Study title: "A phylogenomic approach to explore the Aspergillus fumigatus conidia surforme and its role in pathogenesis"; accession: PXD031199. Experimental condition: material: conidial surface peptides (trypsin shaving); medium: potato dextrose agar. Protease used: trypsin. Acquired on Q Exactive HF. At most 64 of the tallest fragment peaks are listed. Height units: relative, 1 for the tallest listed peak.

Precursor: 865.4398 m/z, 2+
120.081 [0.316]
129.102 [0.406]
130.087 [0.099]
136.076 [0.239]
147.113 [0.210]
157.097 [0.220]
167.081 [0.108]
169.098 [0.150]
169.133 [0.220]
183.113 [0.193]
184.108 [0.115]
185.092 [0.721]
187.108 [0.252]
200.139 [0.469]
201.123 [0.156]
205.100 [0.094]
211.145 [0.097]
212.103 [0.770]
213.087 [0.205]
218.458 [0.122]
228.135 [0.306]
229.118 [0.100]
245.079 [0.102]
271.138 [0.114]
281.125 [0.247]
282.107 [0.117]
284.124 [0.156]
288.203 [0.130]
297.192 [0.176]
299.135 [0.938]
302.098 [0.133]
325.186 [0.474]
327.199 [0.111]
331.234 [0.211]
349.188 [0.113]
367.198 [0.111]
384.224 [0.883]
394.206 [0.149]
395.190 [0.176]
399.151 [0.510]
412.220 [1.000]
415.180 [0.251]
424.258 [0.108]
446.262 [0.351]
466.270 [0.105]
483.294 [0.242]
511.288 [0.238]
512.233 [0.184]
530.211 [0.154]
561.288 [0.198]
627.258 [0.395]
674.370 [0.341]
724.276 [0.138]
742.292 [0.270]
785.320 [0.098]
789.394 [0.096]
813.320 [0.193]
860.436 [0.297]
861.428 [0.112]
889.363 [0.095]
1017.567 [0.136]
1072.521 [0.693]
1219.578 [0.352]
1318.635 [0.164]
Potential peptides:
#1 SPNIVFPDADLDDAIK 99%
Formula: C77H120N18O27
Theoretical neutral mass: 1728.8570 Da
Explained intensity: 78%
Bonds covered: 12 of 15
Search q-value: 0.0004
Order not fixed by the main ion series: S1-P2, P7-D8, A14-I15
Peak annotations:
120.081 [0.316] imm(F)
129.102 [0.406] y1-H2O
130.087 [0.099] y1-NH3
136.076 [0.239] ?
147.113 [0.210] y1
157.097 [0.220] a2
167.081 [0.108] b2-H2O
169.098 [0.150] ?
169.133 [0.220] ?
183.113 [0.193] ?
184.108 [0.115] int. PN-CO
185.092 [0.721] b2
187.108 [0.252] ?
200.139 [0.469] int. NI-CO
201.123 [0.156] int. DL-CO
205.100 [0.094] ?
211.145 [0.097] ?
212.103 [0.770] int. PN
213.087 [0.205] int. PD
218.458 [0.122] ?
228.135 [0.306] int. NI
229.118 [0.100] int. DL
245.079 [0.102] ?
271.138 [0.114] a3
281.125 [0.247] b3-H2O
282.107 [0.117] b3-NH3
284.124 [0.156] int. PDA
288.203 [0.130] ?
297.192 [0.176] ?
299.135 [0.938] b3
302.098 [0.133] int. DAD
325.186 [0.474] int. PNI
327.199 [0.111] ?
331.234 [0.211] y3
349.188 [0.113] ?
367.198 [0.111] ?
384.224 [0.883] a4
394.206 [0.149] b4-H2O
395.190 [0.176] b4-NH3
399.151 [0.510] int. PDAD
412.220 [1.000] b4
415.180 [0.251] int. DADL
424.258 [0.108] int. PNIV
446.262 [0.351] y4
466.270 [0.105] ?
483.294 [0.242] a5
511.288 [0.238] b5
512.233 [0.184] int. PDADL
530.211 [0.154] ?
561.288 [0.198] y5
627.258 [0.395] int. PDADLD
674.370 [0.341] y6
724.276 [0.138] ?
742.292 [0.270] ?
785.320 [0.098] ?
789.394 [0.096] y7
813.320 [0.193] ?
860.436 [0.297] y8
861.428 [0.112] ?
889.363 [0.095] ?
1017.567 [0.136] ?
1072.521 [0.693] y10
1219.578 [0.352] y11
1318.635 [0.164] ?